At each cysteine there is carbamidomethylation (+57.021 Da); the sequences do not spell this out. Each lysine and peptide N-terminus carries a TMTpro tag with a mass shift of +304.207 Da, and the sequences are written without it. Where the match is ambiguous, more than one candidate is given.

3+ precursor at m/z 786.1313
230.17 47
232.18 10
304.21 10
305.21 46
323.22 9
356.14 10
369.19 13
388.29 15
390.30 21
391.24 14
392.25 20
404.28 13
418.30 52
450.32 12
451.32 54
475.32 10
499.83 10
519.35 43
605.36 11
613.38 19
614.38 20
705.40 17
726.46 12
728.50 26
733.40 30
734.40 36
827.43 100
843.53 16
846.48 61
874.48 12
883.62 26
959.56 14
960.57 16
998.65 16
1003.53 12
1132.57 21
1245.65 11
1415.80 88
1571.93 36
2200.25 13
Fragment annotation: 451.32 is y1 | 418.30 is b1 | 305.21 is tag ion | 519.35 is b2 | 883.62 is y2 | 390.30 is a1 | 1132.57 is b7 | 998.65 is y3 | 1003.53 is b6 | 874.48 is b5 | 1245.65 is b8 | 499.83 is y3(2+) | 356.14 is internal PEE
Candidate: LTPEEEEILN(deam)KK
Conf.: confident, 99%
PTMs: deamidation on N10; Formula: C87[13C]21H181N17[15N]6O33; Monoisotopic mass: 2355.3719 Da; Share of listed intensity explained: 33%; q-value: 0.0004; Protein's organism: Mus musculus; Measured neutral mass: 2355.372 Da

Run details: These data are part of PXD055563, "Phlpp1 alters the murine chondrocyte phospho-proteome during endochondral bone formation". The biological material was derived from Mus musculus. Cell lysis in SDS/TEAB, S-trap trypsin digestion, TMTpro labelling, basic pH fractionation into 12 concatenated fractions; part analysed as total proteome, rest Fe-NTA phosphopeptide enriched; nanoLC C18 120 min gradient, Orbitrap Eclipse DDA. Sample details: material: chondrocytes; extract: total protein (unenriched); fraction: 10. Enzyme: trypsin.